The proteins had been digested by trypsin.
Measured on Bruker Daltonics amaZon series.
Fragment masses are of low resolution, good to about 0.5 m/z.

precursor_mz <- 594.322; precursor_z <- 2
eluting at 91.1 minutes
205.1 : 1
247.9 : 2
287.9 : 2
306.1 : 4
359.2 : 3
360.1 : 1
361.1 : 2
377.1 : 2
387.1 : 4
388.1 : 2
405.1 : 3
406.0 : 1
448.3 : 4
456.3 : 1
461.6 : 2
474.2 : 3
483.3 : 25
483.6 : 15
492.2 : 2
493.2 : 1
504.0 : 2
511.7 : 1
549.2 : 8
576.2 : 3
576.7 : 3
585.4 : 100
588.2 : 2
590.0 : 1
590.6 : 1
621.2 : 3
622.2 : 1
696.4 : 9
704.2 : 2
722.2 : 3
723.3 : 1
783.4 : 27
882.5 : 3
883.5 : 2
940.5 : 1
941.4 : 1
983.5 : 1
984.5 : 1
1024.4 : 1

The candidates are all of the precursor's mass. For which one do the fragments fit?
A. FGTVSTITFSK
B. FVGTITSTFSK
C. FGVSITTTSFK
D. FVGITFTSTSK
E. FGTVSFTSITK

Answer: E

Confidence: near certain
Peak identities:
y4: 448.3
y5: 549.2
y6: 696.4
y7: 783.4
y8: 882.5
b3: 306.1
b4: 405.1
b5: 492.2
y9-H2O++: 483.3
b4-H2O: 387.1
b5-H2O: 474.2
b6-H2O: 621.2
b7-H2O: 722.2
a4: 377.1
parent-H2O++: 585.4
b4-H2O 13C: 388.1
b4 13C: 406.0
b6-H2O 13C: 622.2
b7-H2O 13C: 723.3
y8 13C: 883.5